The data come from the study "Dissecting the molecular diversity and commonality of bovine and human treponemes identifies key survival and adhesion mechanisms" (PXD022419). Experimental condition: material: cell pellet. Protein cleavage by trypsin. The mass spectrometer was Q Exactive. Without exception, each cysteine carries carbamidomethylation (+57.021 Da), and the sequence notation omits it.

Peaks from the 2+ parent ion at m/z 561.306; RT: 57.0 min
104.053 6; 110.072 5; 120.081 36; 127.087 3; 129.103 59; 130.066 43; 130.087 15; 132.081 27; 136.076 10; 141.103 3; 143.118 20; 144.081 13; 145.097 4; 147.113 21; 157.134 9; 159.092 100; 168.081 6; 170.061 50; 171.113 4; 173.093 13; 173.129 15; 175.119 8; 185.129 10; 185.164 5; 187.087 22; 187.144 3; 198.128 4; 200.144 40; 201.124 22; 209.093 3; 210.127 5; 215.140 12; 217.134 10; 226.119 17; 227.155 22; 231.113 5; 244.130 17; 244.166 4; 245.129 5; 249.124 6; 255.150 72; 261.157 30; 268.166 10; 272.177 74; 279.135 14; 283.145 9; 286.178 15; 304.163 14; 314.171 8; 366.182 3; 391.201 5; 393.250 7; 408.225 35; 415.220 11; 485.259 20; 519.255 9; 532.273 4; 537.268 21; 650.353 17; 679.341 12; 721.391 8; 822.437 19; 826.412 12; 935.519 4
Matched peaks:
immonium F 120.081
y_1-H2O 129.103
y_1-NH3 130.087
y_1 147.113
immonium W 159.092
y_2-NH3 244.130
y_2 261.157
internal LTA-H2O 268.166
a_2 272.177
internal LTA 286.178
internal AIE 314.171
y_3-NH3 391.201
y_3 408.225
internal TAIE 415.220
y_4-H2O 519.255
y_4 537.268
y_5 650.353
y_6 721.391
y_7 822.437
y_8 935.519
Best hit: WLTAIEFNK
Posterior probability: 99%
Could also be: n/a
Modifications: none | Matched intensity: 46% | Bonds covered: 8 of 8 | Stretches of unproven order: none